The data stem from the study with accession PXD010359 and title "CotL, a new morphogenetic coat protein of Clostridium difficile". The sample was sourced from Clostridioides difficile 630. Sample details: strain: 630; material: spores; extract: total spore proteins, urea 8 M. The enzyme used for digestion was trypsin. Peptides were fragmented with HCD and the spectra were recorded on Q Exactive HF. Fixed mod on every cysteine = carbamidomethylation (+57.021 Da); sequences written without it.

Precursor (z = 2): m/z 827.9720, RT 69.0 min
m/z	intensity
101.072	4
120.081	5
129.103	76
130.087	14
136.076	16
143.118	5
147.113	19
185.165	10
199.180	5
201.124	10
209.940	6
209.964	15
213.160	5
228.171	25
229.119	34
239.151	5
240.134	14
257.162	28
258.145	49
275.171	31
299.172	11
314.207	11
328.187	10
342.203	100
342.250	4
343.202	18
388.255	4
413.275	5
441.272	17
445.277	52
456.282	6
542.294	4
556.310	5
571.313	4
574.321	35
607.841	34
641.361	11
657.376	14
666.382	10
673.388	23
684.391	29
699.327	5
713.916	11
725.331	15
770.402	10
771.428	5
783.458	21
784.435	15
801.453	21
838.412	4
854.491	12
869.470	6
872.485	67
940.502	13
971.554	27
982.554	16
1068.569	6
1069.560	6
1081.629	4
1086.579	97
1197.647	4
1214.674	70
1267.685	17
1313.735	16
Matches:
1. LDIVKDVAQVEGIQK, probability 0.99
Modified residues: none; Elemental formula: C73H127N19O24; Theoretical neutral mass: 1653.9301 Da; Matched intensity: 86%; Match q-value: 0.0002; Neutral mass: 1653.929 Da; Order taken from the database: none
Matched peaks: 342.203 b3 | 1086.579 y10 | 129.103 y1-H2O | 1214.674 y11 | 872.485 y8 | 445.277 y4 | 258.145 y2-NH3 | 574.321 y5 | 229.119 b2 | 607.841 y11(2+) | 275.171 y2 | 684.391 b6 | 257.162 y2-H2O | 971.554 y9 | 228.171 VK internal | 673.388 y6 | 783.458 b7 | 801.453 y7 | 147.113 y1 | 441.272 b4 | 1267.685 b12 | 982.554 b9 | 1313.735 y12 | 657.376 y12(2+) | 130.087 y1-NH3 | 854.491 b8 | 314.207 a3 | 299.172 VAQ internal | 713.916 y13(2+) | 185.165 IV-CO internal | 328.187 DIV internal | 201.124 a2 | 666.382 b6-H2O | 1069.560 y10-NH3 | 1068.569 y10-H2O | 456.282 DIVK internal | 413.275 a4 | 556.310 y5-H2O | 771.428 y14(2+) | 213.160 IV internal | 101.072 imm Q | 1197.647 y11-NH3 | 388.255 y3 | 1081.629 b10